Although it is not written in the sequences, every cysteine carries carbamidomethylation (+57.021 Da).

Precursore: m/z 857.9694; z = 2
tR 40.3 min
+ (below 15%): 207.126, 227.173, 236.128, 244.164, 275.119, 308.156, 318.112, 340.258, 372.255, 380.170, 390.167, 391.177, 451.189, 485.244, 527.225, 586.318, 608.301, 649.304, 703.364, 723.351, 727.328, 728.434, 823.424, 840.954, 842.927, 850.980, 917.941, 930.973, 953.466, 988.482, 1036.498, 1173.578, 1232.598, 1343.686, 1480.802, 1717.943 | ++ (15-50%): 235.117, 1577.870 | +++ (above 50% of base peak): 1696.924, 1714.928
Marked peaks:
mz,ion
244.16,y2 +PK
372.26,y3 +K
728.43,y6 +WGL
1480.80,y12
1577.87,y13 +P
235.12,b2 +HP
527.23,b4 +YE
727.33,b6 +SL
1173.58,b9 +IFW
1343.69,b11 +GL
380.17,b3-H2O
485.24,b8-H2O++
207.13,a2
1714.93,p
391.18,FWG internal
703.36,PYESLI internal
Interpretation: HPYESLIFWGLKPK
Confidence: confident, 99%
PTMs: none
Formula: C85H123N19O19
Precursor mass error: -0.0 ppm
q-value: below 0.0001
Observed mass: 1713.924 Da
Residues the ladder does not order: Y3-E4, S5-L6, I7-F8, G10-L11, P13-K14

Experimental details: Origin (species): Caulobacter vibrioides NA1000. Conditions of this sample: strain: NA1000; material: whole cells. Peptides were generated by digestion with trypsin. Mass spectrometer used: timsTOF Pro.